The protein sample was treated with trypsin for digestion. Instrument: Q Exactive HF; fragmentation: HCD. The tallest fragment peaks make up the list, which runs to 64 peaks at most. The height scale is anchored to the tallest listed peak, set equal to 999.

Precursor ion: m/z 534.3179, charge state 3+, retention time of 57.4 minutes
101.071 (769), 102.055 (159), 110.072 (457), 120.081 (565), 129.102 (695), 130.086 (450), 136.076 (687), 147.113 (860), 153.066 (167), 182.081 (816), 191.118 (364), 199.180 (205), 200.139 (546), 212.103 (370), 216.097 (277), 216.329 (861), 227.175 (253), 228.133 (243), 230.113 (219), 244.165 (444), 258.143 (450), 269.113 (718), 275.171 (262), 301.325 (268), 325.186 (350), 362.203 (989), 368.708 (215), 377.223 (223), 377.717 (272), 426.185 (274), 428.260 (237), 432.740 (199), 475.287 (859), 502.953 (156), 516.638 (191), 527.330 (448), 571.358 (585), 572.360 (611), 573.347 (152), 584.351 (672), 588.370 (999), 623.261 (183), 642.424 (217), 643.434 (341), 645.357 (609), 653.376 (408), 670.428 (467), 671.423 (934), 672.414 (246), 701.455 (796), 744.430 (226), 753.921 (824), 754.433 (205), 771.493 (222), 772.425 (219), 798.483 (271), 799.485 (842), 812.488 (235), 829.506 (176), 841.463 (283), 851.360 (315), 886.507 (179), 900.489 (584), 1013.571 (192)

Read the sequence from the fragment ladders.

A neutral mass of 1599.932 Da follows from the precursor at m/z 534.3179 with charge 3+.

y series from the C-terminal end, starting value H2O + H+ (19.018):
y1 147.113: +128.095 = K
y2 275.171: +128.058 = Q
y3 362.203: +87.032 = S
y4 475.287: +113.084 = L/I
y5 588.370: +113.083 = L/I
y6 701.455: +113.085 = L/I
y7 829.506: +128.051 = Q
Beyond the last y ion, up to the whole peptide (MH+): 771.43 = an unresolved gap

b ions in order from the N-terminus, measured from a proton (1.007):
b ion 428.260: +427.253 = an unresolved gap
b ion 527.330: +99.070 = V
b ion 584.351: +57.021 = G
b ion 772.425: +188.074 = a gap (could be G + M, or S + T, in either order)
b ion 900.489: +128.064 = Q
b ion 1013.571: +113.082 = L/I

The steps fix <gap 427.253>VG<gap 188.074>QLLLSQK, where a mass stands for residues that they leave open. Mass does not tell L from I, so L stands for either.

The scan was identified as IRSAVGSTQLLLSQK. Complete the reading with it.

IRSA weighs 427.254, for the gap of 427.253.
ST weighs 188.080, for the gap of 188.074.
Peptide mass: 1599.931 Da (calculated).

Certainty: 99%
Interpreted peaks:
imm(Q) 101.071
y1-H2O 129.102
y1-NH3 130.086
y1 147.113
int. AVG 228.133
y2-NH3 258.143
y2 275.171
y3 362.203
b8-H2O 2+ 377.717
b4 428.260
y4 475.287
b5 527.330
b6 584.351
y5 588.370
b7-H2O 653.376
y6 701.455
y14 2+ 744.430
b8 772.425
y7-NH3 812.488
y7 829.506
b9 900.489
b10 1013.571